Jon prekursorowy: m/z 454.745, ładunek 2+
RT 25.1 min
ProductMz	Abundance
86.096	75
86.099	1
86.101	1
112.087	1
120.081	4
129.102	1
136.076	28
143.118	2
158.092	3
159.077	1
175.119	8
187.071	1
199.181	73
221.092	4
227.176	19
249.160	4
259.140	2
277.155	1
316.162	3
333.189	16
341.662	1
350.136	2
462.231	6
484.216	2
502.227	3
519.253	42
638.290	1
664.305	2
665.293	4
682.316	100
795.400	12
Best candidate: LLYGEGTR
Confidence: confident
Modified residues: none
Explained intensity: 97%
Cleavages seen: 6 of 7
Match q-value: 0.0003
Order not shown by the fragments: G6-T7
Fragment annotation: 86.096 [L/I immonium] | 112.087 [R-NH3 immonium] | 136.076 [Y immonium] | 158.092 [y1-NH3] | 159.077 [int. GT] | 175.119 [y1] | 187.071 [int. GE] | 199.181 [a2] | 221.092 [int. YG] | 227.176 [b2] | 249.160 [int. LY-CO] | 259.140 [y2-NH3] | 277.155 [int. LY] | 316.162 [y3-NH3] | 333.189 [y3] | 341.662 [y6++] | 350.136 [int. YGE] | 462.231 [y4] | 502.227 [y5-NH3] | 519.253 [y5] | 664.305 [y6-H2O] | 665.293 [y6-NH3] | 682.316 [y6] | 795.400 [y7]

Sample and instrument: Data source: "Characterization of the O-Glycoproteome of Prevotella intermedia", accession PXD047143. Sample source (organism): Prevotella intermedia ATCC 25611 = DSM 20706. Cells lysed and fractionated; SDS-PAGE into 12 gel segments, in-gel trypsin digestion; Dionex UHPLC with Orbitrap Fusion Lumos, FAIMS, HCD/CID/ETD/EThcD. Experimental condition: strain: ATCC 25611. The enzyme used for digestion was trypsin. Spectra were acquired by HCD fragmentation; the instrument was Orbitrap Fusion Lumos.